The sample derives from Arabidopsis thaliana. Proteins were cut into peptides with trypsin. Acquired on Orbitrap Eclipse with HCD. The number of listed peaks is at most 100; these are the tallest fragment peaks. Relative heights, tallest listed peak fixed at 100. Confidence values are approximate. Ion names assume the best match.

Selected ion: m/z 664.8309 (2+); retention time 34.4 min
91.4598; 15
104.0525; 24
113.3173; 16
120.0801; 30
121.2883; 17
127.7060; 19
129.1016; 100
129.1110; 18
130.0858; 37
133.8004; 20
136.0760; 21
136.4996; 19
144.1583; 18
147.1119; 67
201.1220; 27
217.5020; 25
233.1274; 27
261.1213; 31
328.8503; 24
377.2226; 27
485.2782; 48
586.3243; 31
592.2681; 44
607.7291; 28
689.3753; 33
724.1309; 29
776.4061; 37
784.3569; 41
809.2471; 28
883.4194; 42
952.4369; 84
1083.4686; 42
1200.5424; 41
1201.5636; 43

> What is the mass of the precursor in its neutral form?
In daltons, 1327.647, from (m/z − 1.00728) × 2.

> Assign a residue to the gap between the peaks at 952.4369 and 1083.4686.
Gap of 131.0317 observed, consistent with residue mass 131.0405 for methionine (M).

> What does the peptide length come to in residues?
A total of 11 residues.

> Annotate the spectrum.
129.1016 [y1-H2O], 952.4369 [b8], 147.1119 [y1], 592.2681 [y10-NH3^2], 1083.4686 [b9], 883.4194 [y7], 1200.5424 [y10], 784.3569 [y6], 130.0858 [y1-NH3], 261.1213 [internal PY], 233.1274 [internal PY-CO], 377.2226 [y3], 104.0525 [imm M], 136.0760 [imm Y]

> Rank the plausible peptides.
#1 KGPYVYEDMVK (0.99)

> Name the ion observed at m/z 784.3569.
The annotation at m/z 784.3569 is y6, which stands for the last 6 residues (YEDMVK), charge 1+.

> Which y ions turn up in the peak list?
y1, y3, y6, y7 and y10.